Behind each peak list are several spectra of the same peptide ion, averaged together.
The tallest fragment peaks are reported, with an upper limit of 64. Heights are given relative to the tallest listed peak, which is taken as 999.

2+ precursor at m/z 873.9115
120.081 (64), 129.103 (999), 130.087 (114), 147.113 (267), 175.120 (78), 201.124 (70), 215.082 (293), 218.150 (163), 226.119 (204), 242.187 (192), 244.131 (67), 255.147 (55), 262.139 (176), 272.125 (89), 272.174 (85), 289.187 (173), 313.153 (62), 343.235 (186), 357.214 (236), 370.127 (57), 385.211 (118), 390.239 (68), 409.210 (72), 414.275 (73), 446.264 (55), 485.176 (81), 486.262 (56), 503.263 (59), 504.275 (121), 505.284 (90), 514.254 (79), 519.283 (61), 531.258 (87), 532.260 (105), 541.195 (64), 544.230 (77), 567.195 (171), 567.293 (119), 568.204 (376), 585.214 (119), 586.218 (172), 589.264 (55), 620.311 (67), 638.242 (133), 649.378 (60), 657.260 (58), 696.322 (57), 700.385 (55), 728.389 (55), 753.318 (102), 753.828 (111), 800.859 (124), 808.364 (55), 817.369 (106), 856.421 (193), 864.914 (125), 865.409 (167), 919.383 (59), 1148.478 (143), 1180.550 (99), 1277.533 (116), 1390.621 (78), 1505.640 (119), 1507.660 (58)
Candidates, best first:
1) LKDLETQSQDGTFDK, carrying a sodium ion in place of a proton (+21.982 Da) at an undetermined site [0.99]
From protein: Small ribosomal subunit protein uS2 (rpsB, P0A7V0); Protein's organism: Escherichia coli
Assigned peaks:
- F immonium, 120.08
- y1-H2O, 129.10
- y1-NH3, 130.09
- y1, 147.11
- b2, 242.19
- y2-H2O, 244.13
- y2, 262.14
- b3, 357.21
- y3, 409.21
- int. KDLE, 486.26
- b6, 700.39
- y13^2, 753.32
- y13^2 M+1, 753.83
- b14^2, 800.86
- y14-H2O^2, 808.36
- y14^2, 817.37
- precursor-H2O^2, 864.91
- precursor-NH3^2, 865.41
- y8, 919.38
- y10, 1148.48
- b10, 1180.55
- y11, 1277.53
- y12, 1390.62
- y13, 1505.64

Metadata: Species sampled: Escherichia coli. Fragment ions were generated by HCD.